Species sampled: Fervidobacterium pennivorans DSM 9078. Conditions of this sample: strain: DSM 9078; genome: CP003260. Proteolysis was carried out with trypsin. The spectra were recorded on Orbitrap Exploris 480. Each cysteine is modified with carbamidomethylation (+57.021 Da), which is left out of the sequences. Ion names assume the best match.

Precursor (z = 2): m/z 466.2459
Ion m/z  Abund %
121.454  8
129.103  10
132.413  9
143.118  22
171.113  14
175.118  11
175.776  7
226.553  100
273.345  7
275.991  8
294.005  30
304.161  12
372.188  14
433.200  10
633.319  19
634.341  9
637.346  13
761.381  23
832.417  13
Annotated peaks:
| m/z | ion |
|---|---|
| 175.118 | y1 |
| 304.161 | y2 |
| 433.200 | y3 |
| 633.319 | y5 |
| 761.381 | y6 |
| 832.417 | y7 |
| 171.113 | b2 |
| 372.188 | y6-18^2+ |
| 143.118 | a2 |
Candidates: {"VAQSIEER": "99%"}
Modifications: none
Molecular formula: C38H66N12O15
Theoretical neutral mass: 930.4771 Da
Mass error: +0.2 ppm
Intensity explained: 41%
Cleavages seen: 6 of 7
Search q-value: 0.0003
Protein match: Dehydrogenase (Ferpe_2053, H9UF06)
Protein positions: 48-55
Residues the ladder does not order: S4-I5